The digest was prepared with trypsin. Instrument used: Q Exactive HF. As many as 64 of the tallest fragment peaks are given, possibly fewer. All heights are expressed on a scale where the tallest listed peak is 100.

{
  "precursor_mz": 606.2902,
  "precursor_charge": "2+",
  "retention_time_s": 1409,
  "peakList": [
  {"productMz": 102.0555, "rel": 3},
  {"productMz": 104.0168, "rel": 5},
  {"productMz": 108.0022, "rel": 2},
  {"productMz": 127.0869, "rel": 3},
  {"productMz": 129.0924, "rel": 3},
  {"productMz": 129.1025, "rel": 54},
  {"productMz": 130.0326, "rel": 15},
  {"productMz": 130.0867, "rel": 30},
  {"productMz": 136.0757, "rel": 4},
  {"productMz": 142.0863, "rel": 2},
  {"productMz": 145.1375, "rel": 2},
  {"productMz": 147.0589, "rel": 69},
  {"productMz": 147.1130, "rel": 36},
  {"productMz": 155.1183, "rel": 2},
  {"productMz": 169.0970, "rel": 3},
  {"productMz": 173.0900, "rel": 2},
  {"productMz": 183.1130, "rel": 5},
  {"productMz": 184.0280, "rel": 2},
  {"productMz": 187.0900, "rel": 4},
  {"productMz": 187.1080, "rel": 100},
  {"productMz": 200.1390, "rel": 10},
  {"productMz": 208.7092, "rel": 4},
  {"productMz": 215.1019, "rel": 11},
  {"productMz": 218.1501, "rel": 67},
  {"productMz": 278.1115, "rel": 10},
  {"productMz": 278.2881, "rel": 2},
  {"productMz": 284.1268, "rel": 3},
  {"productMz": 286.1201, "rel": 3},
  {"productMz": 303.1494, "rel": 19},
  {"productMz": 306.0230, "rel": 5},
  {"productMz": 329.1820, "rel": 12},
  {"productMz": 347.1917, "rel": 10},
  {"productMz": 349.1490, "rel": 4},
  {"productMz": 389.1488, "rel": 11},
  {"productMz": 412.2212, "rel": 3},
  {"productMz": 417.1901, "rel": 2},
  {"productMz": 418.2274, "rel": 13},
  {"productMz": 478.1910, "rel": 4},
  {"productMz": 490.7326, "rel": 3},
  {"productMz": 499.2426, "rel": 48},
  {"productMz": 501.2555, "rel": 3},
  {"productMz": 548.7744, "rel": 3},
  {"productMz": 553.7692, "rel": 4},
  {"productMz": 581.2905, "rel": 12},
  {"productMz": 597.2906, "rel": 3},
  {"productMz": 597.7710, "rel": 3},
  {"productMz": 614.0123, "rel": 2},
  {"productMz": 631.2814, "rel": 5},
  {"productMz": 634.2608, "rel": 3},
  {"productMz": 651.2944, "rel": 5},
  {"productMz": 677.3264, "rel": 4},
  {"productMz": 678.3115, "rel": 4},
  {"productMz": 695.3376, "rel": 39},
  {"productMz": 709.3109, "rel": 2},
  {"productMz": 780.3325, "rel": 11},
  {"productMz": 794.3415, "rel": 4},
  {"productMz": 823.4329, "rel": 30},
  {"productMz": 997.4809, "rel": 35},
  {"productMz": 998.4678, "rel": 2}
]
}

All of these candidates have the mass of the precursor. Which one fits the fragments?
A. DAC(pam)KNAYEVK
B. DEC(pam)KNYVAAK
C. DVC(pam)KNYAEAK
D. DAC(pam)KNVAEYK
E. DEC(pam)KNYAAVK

Candidate C, DVC(pam)KNYAEAK. b and y ions matched to peaks: 2 for A, 3 for B, 15 for C, 2 for D and 2 for E.

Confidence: 90%
Explained peaks: a2 187.1080 | y2 218.1501 | y1-H2O 129.1025 | y8 2+ 499.2426 | y6 695.3376 | y1 147.1130 | y8 997.4809 | y1-NH3 130.0867 | y7 823.4329 | int C(pam)K 303.1494 | y4 418.2274 | y3-H2O 329.1820 | y5 581.2905 | b3 389.1488 | b2 215.1019 | int NY 278.1115 | y2-H2O 200.1390 | y3 347.1917 | b5 631.2814 | int NYAE 478.1910 | y6-H2O 677.3264 | imm. Y 136.0757 | int NYA 349.1490 | b6 794.3415 | y6-NH3 678.3115 | imm. E 102.0555 | y7 2+ 412.2212 | p-NH3 2+ 597.7710 | y9 2+ 548.7744 | p-H2O 2+ 597.2906 | y8-NH3 2+ 490.7326 | int C(pam)KN 417.1901